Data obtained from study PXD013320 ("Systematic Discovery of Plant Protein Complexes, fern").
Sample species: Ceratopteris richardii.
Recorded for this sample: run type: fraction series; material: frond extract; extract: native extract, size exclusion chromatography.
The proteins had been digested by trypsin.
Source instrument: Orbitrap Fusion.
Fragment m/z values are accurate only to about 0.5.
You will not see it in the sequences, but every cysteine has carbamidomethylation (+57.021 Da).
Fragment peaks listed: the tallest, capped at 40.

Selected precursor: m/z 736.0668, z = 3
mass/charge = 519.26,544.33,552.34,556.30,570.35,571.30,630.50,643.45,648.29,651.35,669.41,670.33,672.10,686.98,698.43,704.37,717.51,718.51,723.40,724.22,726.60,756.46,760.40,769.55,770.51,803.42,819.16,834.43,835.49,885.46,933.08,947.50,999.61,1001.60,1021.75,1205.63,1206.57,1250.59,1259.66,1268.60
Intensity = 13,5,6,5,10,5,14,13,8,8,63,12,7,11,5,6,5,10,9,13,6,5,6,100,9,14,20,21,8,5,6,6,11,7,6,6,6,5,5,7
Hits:
1) EVIDIVPPGPELIVSEGESVK: highly likely
Molecular formula: C99H164N22O34; Calculated mass: 2205.1780 Da; Precursor mass error: +0.2 ppm; Share of listed intensity explained: 68%; Cleavages seen: 7 of 20; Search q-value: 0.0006; Neutral mass: 2205.179 Da; Order not shown by the fragments: E1-I3, D4-I5, P7-L12, V14-S15, G17-K21
Labelled peaks: 519.26 (y5); 552.34 (b5-H2O); 570.35 (b5); 571.30 (b5 M+1); 630.50 (b12++); 648.29 (y6); 651.35 (b6-H2O); 669.41 (b6); 670.33 (b6 M+1); 686.98 (b13++); 760.40 (y15-H2O++); 769.55 (y15++); 819.16 (y16++); 834.43 (y8); 835.49 (y8 M+1); 933.08 (y18++); 947.50 (y9); 999.61 (b10-H2O); 1259.66 (b12)